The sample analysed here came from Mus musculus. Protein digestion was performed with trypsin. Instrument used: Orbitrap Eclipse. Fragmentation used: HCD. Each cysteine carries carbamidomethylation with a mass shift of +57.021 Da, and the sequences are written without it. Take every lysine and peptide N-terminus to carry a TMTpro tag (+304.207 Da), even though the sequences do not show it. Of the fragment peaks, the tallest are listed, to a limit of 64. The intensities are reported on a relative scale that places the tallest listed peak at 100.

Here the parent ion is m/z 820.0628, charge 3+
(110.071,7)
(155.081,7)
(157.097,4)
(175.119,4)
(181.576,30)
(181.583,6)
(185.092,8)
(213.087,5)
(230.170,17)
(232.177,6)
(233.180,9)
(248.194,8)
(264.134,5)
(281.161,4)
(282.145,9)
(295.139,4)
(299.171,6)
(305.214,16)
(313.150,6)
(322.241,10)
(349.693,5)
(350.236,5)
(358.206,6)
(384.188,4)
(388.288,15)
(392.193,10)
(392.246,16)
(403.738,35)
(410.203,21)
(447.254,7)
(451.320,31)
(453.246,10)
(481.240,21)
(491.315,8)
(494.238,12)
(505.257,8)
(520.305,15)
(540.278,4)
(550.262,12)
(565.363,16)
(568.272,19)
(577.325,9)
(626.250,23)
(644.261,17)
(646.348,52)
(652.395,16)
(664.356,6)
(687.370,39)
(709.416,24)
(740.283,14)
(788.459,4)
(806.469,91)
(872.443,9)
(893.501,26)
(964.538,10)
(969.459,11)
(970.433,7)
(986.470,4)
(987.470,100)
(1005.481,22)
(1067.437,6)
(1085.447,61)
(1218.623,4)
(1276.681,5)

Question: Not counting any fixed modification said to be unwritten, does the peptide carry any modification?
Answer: Yes, it carries phosphorylation on S4.

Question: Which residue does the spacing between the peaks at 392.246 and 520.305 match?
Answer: The interval measures 128.059 and matches glutamine (Q), residue mass 128.059.

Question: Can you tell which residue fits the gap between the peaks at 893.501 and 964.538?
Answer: Spacing 71.037 -> alanine (A), residue mass 71.037.

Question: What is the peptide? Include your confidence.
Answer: SQGS[Phospho]PEDPPSQASPGSNK
How sure: 0.99

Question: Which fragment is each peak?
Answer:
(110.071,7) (?)
(155.081,7) (internal-PG)
(157.097,4) (internal-PS-CO)
(175.119,4) (?)
(181.576,30) (?)
(181.583,6) (?)
(185.092,8) (internal-PS)
(213.087,5) (internal-DP)
(230.170,17) (?)
(232.177,6) (?)
(233.180,9) (?)
(248.194,8) (?)
(264.134,5) (internal-PPS-H2O)
(281.161,4) (?)
(282.145,9) (internal-PPS)
(295.139,4) (internal-PSQ-H2O)
(299.171,6) (?)
(305.214,16) (whole tag)
(313.150,6) (internal-PSQ)
(322.241,10) (?)
(349.693,5) (?)
(350.236,5) (?)
(358.206,6) (?)
(384.188,4) (internal-PSQA)
(388.288,15) (?)
(392.193,10) (?)
(392.246,16) (b1)
(403.738,35) (y5^2)
(410.203,21) (internal-PPSQ)
(447.254,7) (y6^2)
(451.320,31) (y1)
(453.246,10) (?)
(481.240,21) (internal-PPSQA)
(491.315,8) (?)
(494.238,12) (?)
(505.257,8) (?)
(520.305,15) (b2)
(540.278,4) (?)
(550.262,12) (?)
(565.363,16) (y2)
(568.272,19) (internal-PPSQAS)
(577.325,9) (b3)
(626.250,23) (?)
(644.261,17) (?)
(646.348,52) (b4-H3PO4)
(652.395,16) (y3)
(664.356,6) (?)
(687.370,39) (y11^2)
(709.416,24) (y4)
(740.283,14) (?)
(788.459,4) (y5-H2O)
(806.469,91) (y5)
(872.443,9) (b6-H3PO4)
(893.501,26) (y6)
(964.538,10) (y7)
(969.459,11) (?)
(970.433,7) (?)
(986.470,4) (?)
(987.470,100) (b7-H3PO4)
(1005.481,22) (?)
(1067.437,6) (b7-H2O)
(1085.447,61) (b7)
(1218.623,4) (?)
(1276.681,5) (y10)

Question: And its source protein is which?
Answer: GEM-interacting protein (Gmip, Q6PGG2), residues 235 to 252.

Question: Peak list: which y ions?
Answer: y1, y2, y3, y4, y5, y6, y7, y10 and y11.